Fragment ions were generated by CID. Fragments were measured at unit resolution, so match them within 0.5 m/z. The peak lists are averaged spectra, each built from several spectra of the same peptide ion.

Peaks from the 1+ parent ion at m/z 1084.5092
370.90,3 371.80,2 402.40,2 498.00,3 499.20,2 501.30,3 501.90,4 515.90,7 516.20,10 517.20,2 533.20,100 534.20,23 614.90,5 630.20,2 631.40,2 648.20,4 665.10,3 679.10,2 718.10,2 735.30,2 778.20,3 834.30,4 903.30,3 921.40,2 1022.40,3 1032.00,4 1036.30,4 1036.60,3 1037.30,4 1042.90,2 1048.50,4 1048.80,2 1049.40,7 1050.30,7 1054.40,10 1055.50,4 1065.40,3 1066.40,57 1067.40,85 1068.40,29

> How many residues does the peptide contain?
9 amino acid residues.

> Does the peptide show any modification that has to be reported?
The answer is no.

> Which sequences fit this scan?
#1 YSVSDMINR 0.99

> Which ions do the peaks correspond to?
ion	m/z
y4+	533.20
parent-NH3+	1067.40
parent-H2O+	1066.40
y4-NH3+	516.20
y4-NH3+ M+1	517.20

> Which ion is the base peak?
You are looking at y4+ at m/z 533.20, which corresponds to the last 4 residues (MINR), charge 1+.

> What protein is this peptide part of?
ATP-dependent 6-phosphofructokinase isozyme 1 (pfkA, P0A796), residues 56 to 64.

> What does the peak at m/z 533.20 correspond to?
That peak, m/z 533.20, is y4+: the last 4 residues (MINR), charge 1+.